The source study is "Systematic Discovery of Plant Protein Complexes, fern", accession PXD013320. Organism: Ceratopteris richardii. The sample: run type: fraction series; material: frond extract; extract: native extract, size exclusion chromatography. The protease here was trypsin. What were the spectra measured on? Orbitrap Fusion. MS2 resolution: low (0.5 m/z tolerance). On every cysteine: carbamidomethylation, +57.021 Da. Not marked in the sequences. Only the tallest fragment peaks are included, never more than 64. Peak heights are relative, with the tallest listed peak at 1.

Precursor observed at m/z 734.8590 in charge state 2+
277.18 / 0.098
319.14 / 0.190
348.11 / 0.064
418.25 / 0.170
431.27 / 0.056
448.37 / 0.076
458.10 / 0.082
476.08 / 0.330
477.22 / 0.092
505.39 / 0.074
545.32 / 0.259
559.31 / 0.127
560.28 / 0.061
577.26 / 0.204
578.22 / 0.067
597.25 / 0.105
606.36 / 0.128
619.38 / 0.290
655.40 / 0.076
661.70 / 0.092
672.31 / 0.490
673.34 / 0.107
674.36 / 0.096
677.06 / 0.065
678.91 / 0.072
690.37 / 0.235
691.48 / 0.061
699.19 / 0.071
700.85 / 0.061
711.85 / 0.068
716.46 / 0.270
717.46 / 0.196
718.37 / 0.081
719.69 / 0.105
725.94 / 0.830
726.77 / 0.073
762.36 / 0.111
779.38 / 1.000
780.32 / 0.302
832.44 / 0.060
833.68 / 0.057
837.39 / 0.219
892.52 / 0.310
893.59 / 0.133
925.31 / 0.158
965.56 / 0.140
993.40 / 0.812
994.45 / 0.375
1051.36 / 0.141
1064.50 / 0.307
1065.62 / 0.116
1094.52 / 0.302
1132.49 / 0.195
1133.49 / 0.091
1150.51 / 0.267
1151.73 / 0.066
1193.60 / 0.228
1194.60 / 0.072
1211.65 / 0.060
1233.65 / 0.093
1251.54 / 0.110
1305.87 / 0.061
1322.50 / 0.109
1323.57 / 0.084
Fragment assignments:
y3: 319.14
y4: 418.25
y5: 505.39
y6: 619.38
y7: 779.38
y8: 892.52
y9: 993.40
y10: 1064.50
y11: 1211.65
y11^2: 606.36
b5: 476.08
b6: 577.26
b7: 690.37
b10: 1051.36
b11: 1150.51
b12: 1251.54
b13: 1322.50
y7-NH3: 762.36
y11-H2O: 1193.60
y11-H2O^2: 597.25
b5-H2O: 458.10
b6-H2O: 559.31
b7-H2O: 672.31
b8-H2O: 832.44
b11-H2O: 1132.49
p-H2O^2: 725.94
b5 isotope: 477.22
b6-H2O isotope: 560.28
b6 isotope: 578.22
b7-H2O isotope: 673.34
b7 isotope: 691.48
y7 isotope: 780.32
y8 isotope: 893.59
y9 isotope: 994.45
y10 isotope: 1065.62
Candidates:
* GAEFATICNSVTAK (prob. 0.99)
Chemical formula: C62H101N17O22S; Monoisotopic mass: 1467.7028 Da; Error: +0.5 ppm; Explained intensity: 72%; Cleavages seen: 11 of 13; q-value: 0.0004; Neutral mass: 1467.703 Da; Residues whose order the peaks leave open: G1-E3